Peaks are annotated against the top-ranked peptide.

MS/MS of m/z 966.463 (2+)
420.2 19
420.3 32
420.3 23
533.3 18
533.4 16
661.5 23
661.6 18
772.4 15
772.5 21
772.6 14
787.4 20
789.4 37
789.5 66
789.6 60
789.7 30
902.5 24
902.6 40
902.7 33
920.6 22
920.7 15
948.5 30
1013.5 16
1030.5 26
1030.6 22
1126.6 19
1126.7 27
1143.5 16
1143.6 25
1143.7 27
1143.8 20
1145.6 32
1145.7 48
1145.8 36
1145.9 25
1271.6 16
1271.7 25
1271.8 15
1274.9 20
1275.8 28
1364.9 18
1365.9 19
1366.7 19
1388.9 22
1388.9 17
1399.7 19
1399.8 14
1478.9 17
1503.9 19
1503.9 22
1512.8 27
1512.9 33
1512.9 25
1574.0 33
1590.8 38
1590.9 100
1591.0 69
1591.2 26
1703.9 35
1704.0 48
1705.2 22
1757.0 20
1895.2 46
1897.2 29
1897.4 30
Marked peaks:
420.3  y3 +TD[Carbamidomethyl]K
533.3  y4 +I
661.5  y5 +Q
789.5  y6 +Q
902.7  y7 +I
1145.7  y9 +DQ
1274.9  y10 +E
1388.9  y11 +N
1503.9  y12 +D
1590.9  y13 +S
1704.0  y14 +I
787.4  b7
1143.7  b10 +DQI
1271.7  b11 +Q
1399.7  b12 +Q
1512.9  b13 +I
772.5  y6-NH3
1126.7  b10-NH3
1013.5  b9-NH3 or y8-NH3
1030.5  b9 or y8
1705.2  y14 13C
Shortlist: {"DLISDNEDQIQQITD[Carbamidomethyl]K": "leaning, 70%", "none of these": "doubtful, 30%"}
Measured neutral mass: 1930.911 Da

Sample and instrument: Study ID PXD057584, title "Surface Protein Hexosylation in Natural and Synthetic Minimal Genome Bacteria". The study's record names Mycoplasmoides genitalium G37 and Mycoplasma mycoides subsp. capri str. GM12. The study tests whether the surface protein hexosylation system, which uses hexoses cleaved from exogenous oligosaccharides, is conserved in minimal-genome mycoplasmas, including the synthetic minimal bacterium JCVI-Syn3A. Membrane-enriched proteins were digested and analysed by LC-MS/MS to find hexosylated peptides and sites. The protease here was trypsin. Instrument = LTQ Orbitrap Velos Pro. Expect fragment mass errors of up to 0.5 m/z.